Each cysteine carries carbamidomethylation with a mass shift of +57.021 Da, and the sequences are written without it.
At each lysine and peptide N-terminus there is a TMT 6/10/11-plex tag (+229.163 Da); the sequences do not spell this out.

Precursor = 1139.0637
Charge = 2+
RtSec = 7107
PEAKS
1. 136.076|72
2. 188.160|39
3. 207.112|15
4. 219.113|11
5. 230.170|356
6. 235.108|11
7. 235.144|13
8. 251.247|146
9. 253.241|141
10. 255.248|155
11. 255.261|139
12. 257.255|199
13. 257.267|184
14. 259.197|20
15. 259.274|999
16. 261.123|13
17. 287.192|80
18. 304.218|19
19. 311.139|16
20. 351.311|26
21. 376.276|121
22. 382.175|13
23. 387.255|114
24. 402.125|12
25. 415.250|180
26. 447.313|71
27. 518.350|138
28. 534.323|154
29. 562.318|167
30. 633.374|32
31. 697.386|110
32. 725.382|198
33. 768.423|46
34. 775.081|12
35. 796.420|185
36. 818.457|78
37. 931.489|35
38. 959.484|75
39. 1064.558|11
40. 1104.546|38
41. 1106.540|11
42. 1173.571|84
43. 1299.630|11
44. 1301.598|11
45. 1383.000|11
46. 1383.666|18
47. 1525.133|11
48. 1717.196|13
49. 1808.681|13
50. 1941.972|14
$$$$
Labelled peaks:
mz,ion
136.076,immonium Y
230.170,intact tag
259.197,a1
287.192,b1
376.276,y1
382.175,internal-FYA
387.255,a2
415.250,b2
447.313,y2
518.350,y3
534.323,a3
562.318,b3
633.374,y4
697.386,a4
725.382,b4
768.423,a5
796.420,b5
931.489,a6
959.484,b6
1104.546,y9
1173.571,b8
Putative IDs:
* GQFYAYVDGNNGEDAAK | 99%
Modifications: only the fixed ones
Elemental formula: C95[13C]8H151N23[15N]2O33
Bond coverage: 11 of 16
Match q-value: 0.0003
Species: Mytilus galloprovincialis
Measured neutral mass: 2276.113 Da
Order not fixed by the main ion series: V7-D8, G9-E13

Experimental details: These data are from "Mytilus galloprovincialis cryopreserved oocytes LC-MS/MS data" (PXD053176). Organism(s): Mytilus galloprovincialis. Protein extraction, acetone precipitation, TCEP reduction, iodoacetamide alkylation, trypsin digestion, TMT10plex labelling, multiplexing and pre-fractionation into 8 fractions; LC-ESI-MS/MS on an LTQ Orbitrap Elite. Conditions of this sample: material: oocytes; multiplexed conditions: seawater control, DMSO 1.5 M, ethylene glycol 1.5 M, each cryoprotectant with flash freezing or monitored slow freezing; fraction: 3. The enzyme used for digestion was trypsin. Instrument for these spectra: LTQ Orbitrap Elite.